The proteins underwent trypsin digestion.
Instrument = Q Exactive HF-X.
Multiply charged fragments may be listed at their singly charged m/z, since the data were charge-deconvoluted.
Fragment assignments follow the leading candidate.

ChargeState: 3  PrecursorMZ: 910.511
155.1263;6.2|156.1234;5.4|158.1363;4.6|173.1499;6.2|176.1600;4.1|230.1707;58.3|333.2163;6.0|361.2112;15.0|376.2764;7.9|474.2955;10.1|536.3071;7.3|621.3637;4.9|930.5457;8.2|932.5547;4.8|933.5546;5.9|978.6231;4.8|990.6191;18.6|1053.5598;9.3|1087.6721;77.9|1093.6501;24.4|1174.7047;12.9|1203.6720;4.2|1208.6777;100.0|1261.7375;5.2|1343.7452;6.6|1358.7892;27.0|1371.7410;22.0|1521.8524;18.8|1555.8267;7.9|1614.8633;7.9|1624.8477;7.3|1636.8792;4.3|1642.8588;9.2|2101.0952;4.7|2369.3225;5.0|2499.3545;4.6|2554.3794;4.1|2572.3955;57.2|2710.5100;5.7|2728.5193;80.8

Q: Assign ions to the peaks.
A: 1208.6777: b6, 1087.6721: y5, 230.1707: cleaved tag, 1358.7892: y8, 1093.6501: b5, 1371.7410: b7, 1521.8524: y9, 990.6191: y4, 361.2112: b1, 1174.7047: y6, 474.2955: b2, 1642.8588: b10, 1555.8267: b9, 1614.8633: a10, 376.2764: y1, 536.3071: y2, 1624.8477: b10-H2O, 1343.7452: a7, 333.2163: a1, 1261.7375: y7, 2369.3225: y14, 621.3637: b3, 978.6231: b4, 1636.8792: y10

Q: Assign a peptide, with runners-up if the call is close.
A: [TMT6plex]-MLFK[TMT6plex]DDYPSSPPK[TMT6plex]C[Carbamidomethyl]K[TMT6plex] [0.99]

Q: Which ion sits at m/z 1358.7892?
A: At m/z 1358.7892 the ion is y8, which denotes the last 8 residues (PSSPPKCK), charge 1+.

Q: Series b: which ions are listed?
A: b1, b2, b3, b4, b5, b6, b7, b9 and b10.